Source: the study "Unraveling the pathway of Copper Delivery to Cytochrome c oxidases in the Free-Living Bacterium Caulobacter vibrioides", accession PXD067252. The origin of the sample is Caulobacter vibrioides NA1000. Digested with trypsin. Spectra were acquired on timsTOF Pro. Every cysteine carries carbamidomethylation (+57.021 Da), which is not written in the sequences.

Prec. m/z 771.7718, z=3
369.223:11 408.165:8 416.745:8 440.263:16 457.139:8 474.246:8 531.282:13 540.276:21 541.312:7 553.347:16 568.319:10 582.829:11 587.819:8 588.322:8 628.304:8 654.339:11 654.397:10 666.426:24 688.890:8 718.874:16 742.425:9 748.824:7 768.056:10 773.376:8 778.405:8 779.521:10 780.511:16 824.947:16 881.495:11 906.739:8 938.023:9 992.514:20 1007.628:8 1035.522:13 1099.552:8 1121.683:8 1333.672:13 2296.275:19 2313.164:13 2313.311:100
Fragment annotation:
- 369.223: y3+
- 440.263: y4+
- 553.347: y5+
- 666.426: y6+
- 779.521: y7+
- 1121.683: y10+
- 541.312: b5+
- 654.397: b6+
- 992.514: b9+
- 540.276: b10++
- 654.339: b12++
- 531.282: b10-H2O++
- 587.819: b11-H2O++
- 588.322: b11-NH3++
- 2313.311: p+
Putative peptide: RVDAVISHNSIDQVILIAPPR (prob. 99%)
Modified residues: none; Formula: C102H173N31O30; Error: -1.2 ppm; Matched intensity: 52%; Bonds covered: 11 of 20; Protein match: Host cell attachment protein (CCNA_02604, A0A0H3CAZ2); Protein positions: 72-92; Protein's organism: Caulobacter vibrioides; Residues the ladder does not order: R1-V5, S7-N9, Q13-V14, P19-R21